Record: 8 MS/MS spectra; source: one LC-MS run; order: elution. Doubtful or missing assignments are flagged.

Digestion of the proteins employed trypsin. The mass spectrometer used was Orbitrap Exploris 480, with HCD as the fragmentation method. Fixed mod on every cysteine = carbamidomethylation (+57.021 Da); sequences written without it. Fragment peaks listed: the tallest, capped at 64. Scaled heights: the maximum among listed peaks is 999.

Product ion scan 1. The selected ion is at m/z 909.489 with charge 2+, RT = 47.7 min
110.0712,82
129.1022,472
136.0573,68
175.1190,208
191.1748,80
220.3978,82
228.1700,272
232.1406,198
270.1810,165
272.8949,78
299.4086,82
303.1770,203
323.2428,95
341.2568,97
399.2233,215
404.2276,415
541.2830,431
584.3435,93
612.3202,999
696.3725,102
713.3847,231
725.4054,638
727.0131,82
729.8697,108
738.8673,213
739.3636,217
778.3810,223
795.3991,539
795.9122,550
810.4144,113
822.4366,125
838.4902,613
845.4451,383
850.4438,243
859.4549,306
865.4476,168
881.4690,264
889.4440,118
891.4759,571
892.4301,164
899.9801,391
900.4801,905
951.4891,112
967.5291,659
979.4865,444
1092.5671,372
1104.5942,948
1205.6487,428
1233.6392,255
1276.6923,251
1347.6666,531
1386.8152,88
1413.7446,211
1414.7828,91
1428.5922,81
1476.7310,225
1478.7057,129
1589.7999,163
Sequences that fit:
1. VKLENEHEIIAHTAGR isolated at M+1 (firm, 99%)
Explained intensity: 73%; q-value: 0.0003; Protein match: Translation initiation factor IF-1 (infA, Q1MLP3); Position in protein: 24-39; Observed mass: 1816.963 Da (M+1 peak); Order not shown by the fragments: none
What each peak is: y(6) 612.3202, y(10) 1104.5942, prec-NH3²⁺ 900.4801, y(9) 967.5291, y(7) 725.4054, y(8) 838.4902, y(14)²⁺ 795.3991, y(12) 1347.6666, b(8) 979.4865, y(5) 541.2830, b(10) 1205.6487, y(4) 404.2276, prec-H2O²⁺ 899.9801, b(9) 1092.5671, y(15)²⁺ 859.4549, b(2) 228.1700, y(11) 1233.6392, b(11) 1276.6923, b(7) 850.4438, b(6) 713.3847, y(13) 1476.7310, y(13)²⁺ iso1 739.3636, y(13)²⁺ 738.8673, b(12) 1413.7446, y(1) 175.1190, y(3) 303.1770, y(2) 232.1406, y(14) 1589.7999, a(8) 951.4891, y(13)-H2O²⁺ 729.8697, b(3) 341.2568, b(3)-H2O 323.2428, b(5) 584.3435, imm(H) 110.0712

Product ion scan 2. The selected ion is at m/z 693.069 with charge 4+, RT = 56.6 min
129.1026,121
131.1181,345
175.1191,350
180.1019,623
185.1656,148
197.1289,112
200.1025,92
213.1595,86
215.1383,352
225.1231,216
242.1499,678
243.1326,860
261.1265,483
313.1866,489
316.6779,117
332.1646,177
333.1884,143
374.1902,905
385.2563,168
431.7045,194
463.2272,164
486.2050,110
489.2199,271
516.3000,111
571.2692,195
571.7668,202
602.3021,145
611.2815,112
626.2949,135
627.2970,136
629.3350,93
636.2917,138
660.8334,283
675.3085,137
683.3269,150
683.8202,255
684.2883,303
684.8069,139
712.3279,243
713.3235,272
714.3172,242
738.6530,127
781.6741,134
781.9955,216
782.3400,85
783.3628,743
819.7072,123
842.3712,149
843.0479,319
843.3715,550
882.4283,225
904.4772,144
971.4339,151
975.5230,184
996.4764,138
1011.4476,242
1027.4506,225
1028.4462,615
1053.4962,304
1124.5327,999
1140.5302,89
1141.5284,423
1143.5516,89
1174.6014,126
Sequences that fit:
1. LQAIEHDFEEPRNPDDDDRATER isolated at M+1 (good, 90%)
Explained intensity: 28%; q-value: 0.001; Protein match: TraR/DksA family transcriptional regulator (E0H31_08175, A0A8G2J0E0); Position in protein: 31-53; Observed mass: 2768.247 Da (M+1 peak); Order not shown by the fragments: L1-Q2, H6-E9, E10-D15, R19-E22
What each peak is: y(6)²⁺ 374.1902, b(2) 242.1499, y(14)²⁺ 843.3715, b(3) 313.1866, y(1) 175.1191, y(21)³⁺ 843.0479, y(8)²⁺ 489.2199, b(17)²⁺ 1011.4476, b(2)-NH3 225.1231, y(7)²⁺ 431.7045, b(16)³⁺ 636.2917, y(19)³⁺ 781.6741, y(18)³⁺ 738.6530, y(5)²⁺ 316.6779

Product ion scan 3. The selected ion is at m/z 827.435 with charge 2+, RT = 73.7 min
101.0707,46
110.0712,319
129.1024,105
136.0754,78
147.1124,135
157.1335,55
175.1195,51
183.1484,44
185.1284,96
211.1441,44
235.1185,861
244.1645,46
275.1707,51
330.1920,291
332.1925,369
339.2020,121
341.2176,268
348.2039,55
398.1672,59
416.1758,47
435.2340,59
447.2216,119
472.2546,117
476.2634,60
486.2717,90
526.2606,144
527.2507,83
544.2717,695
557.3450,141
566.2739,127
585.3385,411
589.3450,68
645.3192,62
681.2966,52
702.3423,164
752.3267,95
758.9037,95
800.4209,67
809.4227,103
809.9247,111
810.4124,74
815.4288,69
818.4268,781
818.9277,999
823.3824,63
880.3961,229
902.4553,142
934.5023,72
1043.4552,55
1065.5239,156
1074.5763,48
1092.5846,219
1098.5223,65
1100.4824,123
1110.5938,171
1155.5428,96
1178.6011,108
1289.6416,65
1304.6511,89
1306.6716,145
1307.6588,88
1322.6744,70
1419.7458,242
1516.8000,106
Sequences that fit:
1. HPLQLYSLGTPN(deam)GQK (firm, 99%)
Explained intensity: 71%; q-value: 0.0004; Observed mass: 1652.855 Da; Order not shown by the fragments: none
What each peak is: prec-NH3²⁺ 818.9277, b(2) 235.1185, prec-H2O²⁺ 818.4268, y(5) 544.2717, y(3) 332.1925, imm(H) 110.0712, b(3)-H2O 330.1920, y(13) 1419.7458, b(10)-H2O 1092.5846, b(10) 1110.5938, y(7) 702.3423, y(10) 1065.5239, y(12) 1306.6716, y(9) 902.4553, y(1) 147.1124, int(PLQ) 339.2020, y(4) 447.2216, y(11) 1178.6011, y(14) 1516.8000, y(1)-H2O 129.1024, y(14)²⁺ 758.9037, b(12)-H2O 1304.6511, y(5)-NH3 527.2507, imm(Y) 136.0754, b(12) 1322.6744, y(8) 815.4288, b(5) 589.3450, y(12)-NH3 1289.6416, y(6) 645.3192, b(4) 476.2634, int(PN(deam)GQ) 398.1672, b(3) 348.2039, y(2) 275.1707, imm(Q) 101.0707, int(PL) 211.1441, int(PL-CO) 183.1484

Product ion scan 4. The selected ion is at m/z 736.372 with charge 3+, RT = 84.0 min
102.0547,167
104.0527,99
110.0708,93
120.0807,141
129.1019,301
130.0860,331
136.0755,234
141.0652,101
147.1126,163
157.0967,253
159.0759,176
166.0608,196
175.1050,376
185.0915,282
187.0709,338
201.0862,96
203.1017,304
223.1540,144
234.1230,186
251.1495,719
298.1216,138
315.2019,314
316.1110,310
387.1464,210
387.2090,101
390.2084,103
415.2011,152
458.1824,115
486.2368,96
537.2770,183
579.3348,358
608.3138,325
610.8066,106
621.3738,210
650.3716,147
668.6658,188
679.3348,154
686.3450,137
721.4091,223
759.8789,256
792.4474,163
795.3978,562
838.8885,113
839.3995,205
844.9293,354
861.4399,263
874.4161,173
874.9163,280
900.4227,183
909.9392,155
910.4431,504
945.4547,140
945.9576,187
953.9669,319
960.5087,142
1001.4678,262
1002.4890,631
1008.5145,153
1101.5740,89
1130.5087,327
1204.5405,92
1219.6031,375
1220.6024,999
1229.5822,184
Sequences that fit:
1. TTPSMVAFSDDGERLVGQPAK isolated at M+1 (good, 90%)
Explained intensity: 39%; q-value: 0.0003; Observed mass: 2206.094 Da (M+1 peak); Order not shown by the fragments: S9-Q18, P19-A20
What each peak is: y(19)²⁺ 1002.4890, y(15)²⁺ 795.3978, y(17)²⁺ 910.4431, a(2) 175.1050, y(16)²⁺ 844.9293, y(1)-NH3 130.0860, y(18)²⁺ 953.9669, y(3) 315.2019, b(2) 203.1017, y(1)-H2O 129.1019, b(2)-H2O 185.0915, y(14)²⁺ 759.8789, y(19)³⁺ 668.6658, y(18)-NH3²⁺ iso1 945.9576, imm(E) 102.0547, y(1) 147.1126, int(PSMV) 415.2011, imm(F) 120.0807, y(18)-NH3²⁺ 945.4547, y(13)²⁺ 686.3450, imm(M) 104.0527, int(PSMVA) 486.2368

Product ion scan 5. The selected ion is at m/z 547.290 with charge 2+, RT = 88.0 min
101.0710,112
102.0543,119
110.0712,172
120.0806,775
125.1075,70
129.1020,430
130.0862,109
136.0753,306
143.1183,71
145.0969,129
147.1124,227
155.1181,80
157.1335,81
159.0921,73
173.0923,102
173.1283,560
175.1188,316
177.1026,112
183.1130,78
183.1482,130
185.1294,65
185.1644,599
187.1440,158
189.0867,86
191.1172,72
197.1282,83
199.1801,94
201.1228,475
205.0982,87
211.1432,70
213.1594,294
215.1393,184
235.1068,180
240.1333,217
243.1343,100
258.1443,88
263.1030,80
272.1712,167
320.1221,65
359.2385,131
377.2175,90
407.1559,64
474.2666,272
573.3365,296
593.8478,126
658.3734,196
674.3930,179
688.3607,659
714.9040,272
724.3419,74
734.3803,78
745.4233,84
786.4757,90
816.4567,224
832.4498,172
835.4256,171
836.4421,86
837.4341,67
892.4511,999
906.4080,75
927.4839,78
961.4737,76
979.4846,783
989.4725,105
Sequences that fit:
1. LSGFDVDLAR isolated at M+1 (firm, 99%)
Explained intensity: 52%; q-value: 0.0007; Observed mass: 1092.565 Da (M+1 peak); Order not shown by the fragments: L8-A9
What each peak is: y(8) 892.4511, y(9) 979.4846, imm(F) 120.0806, y(6) 688.3607, a(2) 173.1283, b(2) 201.1228, y(1) 175.1188, y(5) 573.3365, y(4) 474.2666, b(3)-H2O 240.1333, int(FD-CO) 235.1068, y(7) 835.4256, y(3) 359.2385, int(GF-CO) 177.1026, b(3) 258.1443, int(GF) 205.0982, int(LA-CO) 157.1335, int(FD) 263.1030, b(2)-H2O 183.1130, y(9)-H2O 961.4737, int(LA) 185.1294, int(GFD) 320.1221, int(SGFD) 407.1559

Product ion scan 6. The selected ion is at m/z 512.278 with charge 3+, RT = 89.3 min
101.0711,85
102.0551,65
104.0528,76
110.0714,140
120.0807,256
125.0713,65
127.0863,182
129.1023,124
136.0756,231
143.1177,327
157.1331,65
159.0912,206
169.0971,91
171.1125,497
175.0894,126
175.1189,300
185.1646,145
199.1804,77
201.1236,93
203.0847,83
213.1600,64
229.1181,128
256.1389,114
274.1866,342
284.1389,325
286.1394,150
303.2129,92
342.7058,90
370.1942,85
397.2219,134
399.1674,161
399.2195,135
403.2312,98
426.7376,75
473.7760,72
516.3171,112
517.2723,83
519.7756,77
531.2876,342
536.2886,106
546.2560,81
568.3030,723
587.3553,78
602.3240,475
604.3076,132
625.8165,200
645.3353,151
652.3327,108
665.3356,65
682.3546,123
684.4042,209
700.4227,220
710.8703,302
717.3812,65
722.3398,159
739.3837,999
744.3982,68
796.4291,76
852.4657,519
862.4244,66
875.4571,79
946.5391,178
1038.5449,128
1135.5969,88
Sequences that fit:
1. LGIDPWLHAGAEVR isolated at M+1 (firm, 99%)
Explained intensity: 64%; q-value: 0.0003; Observed mass: 1533.812 Da (M+1 peak); Order not shown by the fragments: G10-A11
What each peak is: y(7) 739.3837, y(10)²⁺ 568.3030, y(8) 852.4657, b(2) 171.1125, y(6) 602.3240, y(2) 274.1866, y(5) 531.2876, a(2) 143.1177, int(PW) 284.1389, y(13)²⁺ 710.8703, y(1) 175.1189, imm(W) 159.0912, y(11)²⁺ 625.8165, int(DPW) 399.1674, int(GID) 286.1394, imm(H) 110.0714, b(4) 399.2195, int(PWL) 397.2219, int(ID) 229.1181, y(9) 1038.5449, b(6) 682.3546, y(3) 403.2312, int(ID-CO) 201.1236, y(10) 1135.5969, y(7)²⁺ 370.1942, y(9)²⁺ 519.7756, y(8)²⁺ 426.7376, imm(E) 102.0551

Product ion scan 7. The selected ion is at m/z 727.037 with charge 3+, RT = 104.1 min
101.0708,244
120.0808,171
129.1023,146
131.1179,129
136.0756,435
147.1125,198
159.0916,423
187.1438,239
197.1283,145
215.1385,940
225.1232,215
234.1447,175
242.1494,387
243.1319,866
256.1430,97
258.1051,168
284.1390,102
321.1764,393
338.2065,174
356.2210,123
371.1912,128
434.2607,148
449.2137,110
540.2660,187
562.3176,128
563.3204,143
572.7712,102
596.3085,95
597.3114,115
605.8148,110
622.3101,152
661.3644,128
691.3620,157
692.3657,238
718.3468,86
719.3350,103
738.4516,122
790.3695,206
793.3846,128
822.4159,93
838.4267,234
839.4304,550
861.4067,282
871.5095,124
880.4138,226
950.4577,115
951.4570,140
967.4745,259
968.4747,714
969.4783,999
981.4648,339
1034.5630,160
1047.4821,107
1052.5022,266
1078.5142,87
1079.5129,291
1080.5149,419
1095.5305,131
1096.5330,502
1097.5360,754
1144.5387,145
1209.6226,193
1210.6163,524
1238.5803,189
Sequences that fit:
1. LVPHDVPIYPWAADDSLNR isolated at M+1 (good, 90%)
Explained intensity: 14%; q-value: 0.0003; Observed mass: 2178.089 Da (M+1 peak); Order not shown by the fragments: L1-V6, P7-I8, D14-R19
What each peak is: imm(Y) 136.0756, imm(W) 159.0916, y(8) 861.4067, y(7) 790.3695, b(9) 1034.5630, y(10) 1144.5387, b(6) 661.3644, b(8) 871.5095, y(9) 1047.4821, y(6) 719.3350, y(10)²⁺ 572.7712

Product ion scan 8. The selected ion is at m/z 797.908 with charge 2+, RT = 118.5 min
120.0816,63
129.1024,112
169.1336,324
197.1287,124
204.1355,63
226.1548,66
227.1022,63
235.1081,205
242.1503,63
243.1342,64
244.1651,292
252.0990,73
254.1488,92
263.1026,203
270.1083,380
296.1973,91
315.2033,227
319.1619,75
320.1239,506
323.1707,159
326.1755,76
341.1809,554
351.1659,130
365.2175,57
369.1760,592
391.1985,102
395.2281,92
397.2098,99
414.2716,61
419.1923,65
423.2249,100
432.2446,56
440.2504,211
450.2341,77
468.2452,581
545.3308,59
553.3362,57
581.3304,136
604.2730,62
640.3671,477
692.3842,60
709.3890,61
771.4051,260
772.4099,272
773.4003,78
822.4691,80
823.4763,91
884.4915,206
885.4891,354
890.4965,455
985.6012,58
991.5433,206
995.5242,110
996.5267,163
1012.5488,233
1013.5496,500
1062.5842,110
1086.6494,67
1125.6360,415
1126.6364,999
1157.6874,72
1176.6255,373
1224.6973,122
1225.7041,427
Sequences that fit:
1. DFGVNATPTFLIN(deam)GK (fair, 65%)
2. DFGVNATPTFIIN(deam)GK (speculative, 30%)
Observed mass: 1593.801 Da
What each peak is, taking the likeliest candidate: b(3) 320.1239, y(8) 890.4965, y(11) 1176.6255, y(9) 991.5433, a(2) 235.1081, b(2) 263.1026, y(1)-H2O 129.1024, y(10) 1062.5842, a(4) 391.1985, y(3) 319.1619, b(4) 419.1923, y(2) 204.1355, imm(F) 120.0816, b(6) 604.2730, y(5) 545.3308, y(4) 432.2446